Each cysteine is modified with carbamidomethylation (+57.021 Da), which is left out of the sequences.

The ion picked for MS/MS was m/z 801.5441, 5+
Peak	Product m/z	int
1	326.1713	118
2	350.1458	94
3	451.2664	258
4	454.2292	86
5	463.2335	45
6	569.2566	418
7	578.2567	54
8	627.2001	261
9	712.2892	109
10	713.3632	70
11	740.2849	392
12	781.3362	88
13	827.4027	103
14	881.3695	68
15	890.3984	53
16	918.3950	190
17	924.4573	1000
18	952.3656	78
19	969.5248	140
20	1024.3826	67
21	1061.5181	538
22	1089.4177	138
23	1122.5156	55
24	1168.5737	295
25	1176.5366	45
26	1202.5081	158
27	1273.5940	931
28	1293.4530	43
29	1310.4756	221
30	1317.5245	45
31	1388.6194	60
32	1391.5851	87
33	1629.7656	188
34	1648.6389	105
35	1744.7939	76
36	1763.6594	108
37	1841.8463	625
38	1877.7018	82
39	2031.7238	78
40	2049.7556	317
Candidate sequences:
1) DSDGDHIPDHIDTDDDNDGIPDLQDPDHPNFDYLR 99%
Modifications: none
Precursor mass error: +3.8 ppm
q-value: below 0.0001
Residues whose order the peaks leave open: D1-H6, P8-D9, T13-D15, D18-G19, L23-Q24, F31-D32, Y33-R35
Assignments:
m/z 451.2664: y3 +YLR
m/z 713.3632: y5 +FD
m/z 827.4027: y6 +N
m/z 924.4573: y7 +P
m/z 1061.5181: y8 +H
m/z 1176.5366: y9 +D
m/z 1273.5940: y10 +P
m/z 1388.6194: y11 +D
m/z 1629.7656: y13 +LQ
m/z 1744.7939: y14 +D
m/z 1841.8463: y15 +P
m/z 627.2001: b6
m/z 740.2849: b7 +I
m/z 952.3656: b9 +PD
m/z 1089.4177: b10 +H
m/z 1202.5081: b11 +I
m/z 1317.5245: b12 +D
m/z 1648.6389: b15 +TDD
m/z 1763.6594: b16 +D
m/z 1877.7018: b17 +N
m/z 2049.7556: b19 +DG
m/z 2031.7238: b19-H2O
m/z 712.2892: a7
m/z 326.1713: internal IPD
m/z 350.1458: internal PDH
m/z 454.2292: internal PDLQ
m/z 463.2335: internal DHIP
m/z 569.2566: internal PDLQD
m/z 578.2567: internal PDHID

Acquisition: Species: Schistosoma mansoni. Conditions of this sample: material: esophageal fragment; time: adult, 45 days after mouse infection. The peptides result from digestion with trypsin.